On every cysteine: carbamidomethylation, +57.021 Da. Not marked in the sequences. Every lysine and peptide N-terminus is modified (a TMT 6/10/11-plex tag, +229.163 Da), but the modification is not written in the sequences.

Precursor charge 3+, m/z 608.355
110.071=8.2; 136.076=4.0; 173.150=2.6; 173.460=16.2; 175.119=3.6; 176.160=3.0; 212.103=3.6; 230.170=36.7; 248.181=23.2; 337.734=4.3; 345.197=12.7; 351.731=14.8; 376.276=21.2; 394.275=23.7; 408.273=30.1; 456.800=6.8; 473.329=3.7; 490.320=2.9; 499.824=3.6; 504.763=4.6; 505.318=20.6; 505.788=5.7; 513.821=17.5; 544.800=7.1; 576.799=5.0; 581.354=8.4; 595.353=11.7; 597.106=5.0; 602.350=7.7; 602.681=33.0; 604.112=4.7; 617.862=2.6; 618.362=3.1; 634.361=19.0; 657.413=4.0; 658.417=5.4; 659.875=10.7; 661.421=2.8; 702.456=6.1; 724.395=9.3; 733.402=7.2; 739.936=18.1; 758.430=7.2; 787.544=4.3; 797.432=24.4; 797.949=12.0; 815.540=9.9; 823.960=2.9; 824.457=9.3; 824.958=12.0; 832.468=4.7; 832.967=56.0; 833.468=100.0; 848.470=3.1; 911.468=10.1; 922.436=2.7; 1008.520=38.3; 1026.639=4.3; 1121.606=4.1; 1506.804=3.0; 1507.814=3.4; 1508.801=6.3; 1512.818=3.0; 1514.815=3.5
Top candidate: DKLPNYEEK
Match probability: 99%
Modified residues: only the fixed ones
Formula: C74[13C]12H138N15[15N]3O24
Matched intensity: 50%
Cleavages seen: 8 of 8
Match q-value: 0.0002
Protein: Acireductone dioxygenase (ADI1, Q9BV57)
Residues the ladder does not order: none
Fragment annotation: 136.08 = immonium Y, 212.10 = int PN, 230.17 = tag ion, 345.20 = b1+, 351.73 = b2++, 376.28 = y1+, 408.27 = b3++, 456.80 = b4++, 504.76 = y6++, 505.32 = y2+, 513.82 = b5++, 595.35 = b6++, 602.35 = parent-H2O+++, 602.68 = parent-NH3+++, 634.36 = y3+, 659.88 = b7++, 702.46 = b2+, 724.40 = b8++, 739.94 = y8++, 787.54 = a3+, 797.43 = y4+, 815.54 = b3+, 911.47 = y5+, 1008.52 = y6+, 1026.64 = b5+, 1121.61 = y7+

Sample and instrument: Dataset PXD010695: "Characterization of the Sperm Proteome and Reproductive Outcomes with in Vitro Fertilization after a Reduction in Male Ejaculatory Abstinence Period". This sample is of Homo sapiens origin. Conditions of this sample: material: sperm from semen; clinical group: normal. The protein sample was treated with trypsin for digestion. Instrument and fragmentation method: Orbitrap Fusion, HCD.